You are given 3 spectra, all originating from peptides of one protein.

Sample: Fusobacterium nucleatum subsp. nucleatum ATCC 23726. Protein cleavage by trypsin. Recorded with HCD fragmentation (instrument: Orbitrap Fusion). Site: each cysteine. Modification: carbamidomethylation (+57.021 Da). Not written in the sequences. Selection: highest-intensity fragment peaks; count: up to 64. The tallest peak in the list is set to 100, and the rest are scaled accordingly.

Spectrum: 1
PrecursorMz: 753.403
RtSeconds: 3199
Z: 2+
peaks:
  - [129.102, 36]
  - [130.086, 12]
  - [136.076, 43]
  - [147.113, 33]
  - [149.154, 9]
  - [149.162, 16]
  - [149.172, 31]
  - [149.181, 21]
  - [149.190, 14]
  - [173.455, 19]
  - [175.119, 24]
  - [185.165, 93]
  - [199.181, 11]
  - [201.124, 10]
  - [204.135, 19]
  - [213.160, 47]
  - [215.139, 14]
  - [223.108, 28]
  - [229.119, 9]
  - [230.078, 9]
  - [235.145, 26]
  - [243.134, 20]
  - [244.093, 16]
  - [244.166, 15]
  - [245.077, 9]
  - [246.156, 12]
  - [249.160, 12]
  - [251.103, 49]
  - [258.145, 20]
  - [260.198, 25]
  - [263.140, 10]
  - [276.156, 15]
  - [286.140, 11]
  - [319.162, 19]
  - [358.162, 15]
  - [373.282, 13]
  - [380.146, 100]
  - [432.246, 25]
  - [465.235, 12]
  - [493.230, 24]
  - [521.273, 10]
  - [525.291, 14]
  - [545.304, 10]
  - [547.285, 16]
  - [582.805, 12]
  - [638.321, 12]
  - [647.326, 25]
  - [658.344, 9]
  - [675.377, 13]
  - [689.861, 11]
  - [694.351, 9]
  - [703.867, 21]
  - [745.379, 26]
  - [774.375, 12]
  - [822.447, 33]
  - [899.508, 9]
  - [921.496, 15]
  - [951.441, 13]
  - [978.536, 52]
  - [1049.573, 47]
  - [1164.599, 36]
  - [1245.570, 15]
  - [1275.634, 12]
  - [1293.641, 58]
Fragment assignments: 147.11 is y1+ +K; 276.16 is y2+ +E; 547.29 is y4+ +RD; 675.38 is y5+ +K; 822.45 is y6+ +F; 978.54 is y8+ +GV; 1049.57 is y9+ +A; 525.29 is y9++; 1164.60 is y10+ +D; 582.81 is y10++; 1293.64 is y11+ +E; 647.33 is y11++; 703.87 is y12++ +L; 213.16 is b2+ +VL; 129.10 is y1-H2O+; 130.09 is y1-NH3+; 258.15 is y2-H2O+; 1275.63 is y11-H2O+; 638.32 is y11-H2O++; 185.17 is a2+; 215.14 is int(LE-CO); 243.13 is int(LE); 244.09 is int(DAG); 245.08 is int(ED); 358.16 is int(LED)
Possible identities:
1) VLEDAGVFKRDEK (very strong, 99%)

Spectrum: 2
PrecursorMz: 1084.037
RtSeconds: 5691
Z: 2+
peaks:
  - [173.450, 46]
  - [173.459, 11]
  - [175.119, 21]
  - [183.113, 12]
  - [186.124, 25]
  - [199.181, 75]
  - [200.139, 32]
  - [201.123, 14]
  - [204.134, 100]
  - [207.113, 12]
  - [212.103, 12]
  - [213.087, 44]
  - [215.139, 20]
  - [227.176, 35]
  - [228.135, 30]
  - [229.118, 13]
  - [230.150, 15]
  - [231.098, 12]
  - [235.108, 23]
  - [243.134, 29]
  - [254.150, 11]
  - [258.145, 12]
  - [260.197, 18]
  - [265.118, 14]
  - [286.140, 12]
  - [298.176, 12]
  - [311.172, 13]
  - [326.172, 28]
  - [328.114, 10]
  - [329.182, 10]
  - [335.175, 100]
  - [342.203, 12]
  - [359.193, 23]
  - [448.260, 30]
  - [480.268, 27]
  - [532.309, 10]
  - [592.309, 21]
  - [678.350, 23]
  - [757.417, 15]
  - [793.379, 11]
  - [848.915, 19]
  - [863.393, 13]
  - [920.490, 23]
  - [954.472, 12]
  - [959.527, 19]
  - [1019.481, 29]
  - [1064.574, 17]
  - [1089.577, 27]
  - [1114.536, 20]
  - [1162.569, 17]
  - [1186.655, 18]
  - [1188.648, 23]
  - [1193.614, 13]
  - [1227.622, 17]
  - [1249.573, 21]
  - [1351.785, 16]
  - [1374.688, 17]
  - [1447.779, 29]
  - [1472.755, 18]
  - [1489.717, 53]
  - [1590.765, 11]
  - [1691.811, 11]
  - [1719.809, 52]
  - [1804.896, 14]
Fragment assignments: 204.13 is y2+ +GK; 335.18 is y3+ +M; 448.26 is y4+ +I; 678.35 is y6+ +TE; 793.38 is y7+ +D; 848.92 is y15++; 227.18 is b2+ +II; 1114.54 is b10+; 1227.62 is b11+ +I; 1374.69 is b12+ +F; 1489.72 is b13+ +D; 1590.77 is b14+ +T; 1719.81 is b15+ +E; 186.12 is y2-H2O+; 199.18 is a2+; 1691.81 is a15+; 258.15 is int(GVT)
Possible identities:
1) IIEDGVTDRDIFDTEIMGK (very strong, 99%)

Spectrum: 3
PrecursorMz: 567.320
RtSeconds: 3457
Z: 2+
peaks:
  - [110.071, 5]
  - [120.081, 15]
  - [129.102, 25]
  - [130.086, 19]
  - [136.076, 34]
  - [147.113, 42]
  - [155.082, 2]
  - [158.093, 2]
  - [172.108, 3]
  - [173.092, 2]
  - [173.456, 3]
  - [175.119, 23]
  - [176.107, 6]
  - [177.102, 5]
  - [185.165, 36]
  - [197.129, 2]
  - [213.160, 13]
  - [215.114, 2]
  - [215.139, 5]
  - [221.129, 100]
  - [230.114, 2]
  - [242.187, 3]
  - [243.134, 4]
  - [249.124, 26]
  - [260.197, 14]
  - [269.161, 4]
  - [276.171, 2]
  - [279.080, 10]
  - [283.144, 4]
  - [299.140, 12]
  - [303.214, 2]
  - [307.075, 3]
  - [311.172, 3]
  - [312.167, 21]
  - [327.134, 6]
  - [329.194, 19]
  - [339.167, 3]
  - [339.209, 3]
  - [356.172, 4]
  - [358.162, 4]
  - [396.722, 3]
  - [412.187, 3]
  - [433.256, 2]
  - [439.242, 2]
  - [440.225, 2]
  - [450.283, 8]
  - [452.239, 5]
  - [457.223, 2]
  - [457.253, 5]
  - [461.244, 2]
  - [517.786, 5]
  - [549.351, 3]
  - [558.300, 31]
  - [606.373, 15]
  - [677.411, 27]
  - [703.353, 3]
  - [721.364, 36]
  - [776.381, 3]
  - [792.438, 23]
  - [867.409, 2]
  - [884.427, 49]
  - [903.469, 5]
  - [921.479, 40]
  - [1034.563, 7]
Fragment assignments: 175.12 is y1+ +R; 303.21 is y2+ +K; 450.28 is y3+ +F; 549.35 is y4+ +V; 606.37 is y5+ +G; 677.41 is y6+ +A; 339.21 is y6++; 792.44 is y7+ +D; 396.72 is y7++; 921.48 is y8+ +E; 461.24 is y8++; 1034.56 is y9+ +L; 517.79 is y9++; 213.16 is b2+ +VL; 158.09 is y1-NH3+; 433.26 is y3-NH3+; 903.47 is y8-H2O+; 452.24 is y8-H2O++; 185.17 is a2+; 358.16 is int(LED); 120.08 is imm F
Possible identities:
1) VLEDAGVFKR (very strong, 99%)
Likely interfering peptide: TFYYTQPGR, charge 2, m/z 566.78; its peaks: 249.12 is b2+; 329.19 is y3+; 412.19 is b3+; 457.25 is y4+; 558.30 is y5+; 721.36 is y6+; 884.43 is y7+

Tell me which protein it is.
Galactose-1-phosphate uridylyltransferase (galT, Q8RHC9).

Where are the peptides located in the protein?
IIEDGVTDRDIFDTEIMGK (70-88), VLEDAGVFKR (481-490), VLEDAGVFKRDEK (481-493).

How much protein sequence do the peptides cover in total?
Of the 509 residues in the protein, the peptides cover 32, or 6%.